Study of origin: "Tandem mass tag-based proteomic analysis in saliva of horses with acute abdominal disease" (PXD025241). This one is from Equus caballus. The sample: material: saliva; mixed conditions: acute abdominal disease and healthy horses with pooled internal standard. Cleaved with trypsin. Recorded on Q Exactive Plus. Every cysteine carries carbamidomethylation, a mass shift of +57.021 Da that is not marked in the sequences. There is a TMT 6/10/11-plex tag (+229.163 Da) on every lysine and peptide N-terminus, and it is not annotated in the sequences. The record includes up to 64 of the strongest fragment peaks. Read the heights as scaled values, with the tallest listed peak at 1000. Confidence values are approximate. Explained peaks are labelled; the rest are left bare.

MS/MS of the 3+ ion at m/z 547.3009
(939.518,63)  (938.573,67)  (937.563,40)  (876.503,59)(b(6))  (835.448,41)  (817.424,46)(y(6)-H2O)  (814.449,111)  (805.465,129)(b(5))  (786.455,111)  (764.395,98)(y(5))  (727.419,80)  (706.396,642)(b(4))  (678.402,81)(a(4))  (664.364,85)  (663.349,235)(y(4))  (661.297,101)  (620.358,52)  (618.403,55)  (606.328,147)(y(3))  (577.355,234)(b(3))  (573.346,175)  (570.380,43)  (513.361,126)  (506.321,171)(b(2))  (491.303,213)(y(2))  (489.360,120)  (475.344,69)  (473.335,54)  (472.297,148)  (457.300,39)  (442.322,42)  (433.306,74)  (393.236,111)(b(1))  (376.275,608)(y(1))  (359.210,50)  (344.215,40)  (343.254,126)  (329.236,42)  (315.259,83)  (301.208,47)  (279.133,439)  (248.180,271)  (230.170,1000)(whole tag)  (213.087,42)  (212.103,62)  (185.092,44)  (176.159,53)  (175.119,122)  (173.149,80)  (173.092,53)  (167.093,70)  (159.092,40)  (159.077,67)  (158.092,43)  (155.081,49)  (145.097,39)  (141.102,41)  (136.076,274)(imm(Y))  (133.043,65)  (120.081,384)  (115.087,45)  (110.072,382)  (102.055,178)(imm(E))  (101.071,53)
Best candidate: YLAEVATGDN[Deamidated]K [99%]
Precursor mass error: -3.8 ppm | Explained intensity: 48% | Backbone bonds with an ion: 10 of 10 | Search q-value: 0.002 | Measured neutral mass: 1638.881 Da | Stretches of unproven order: none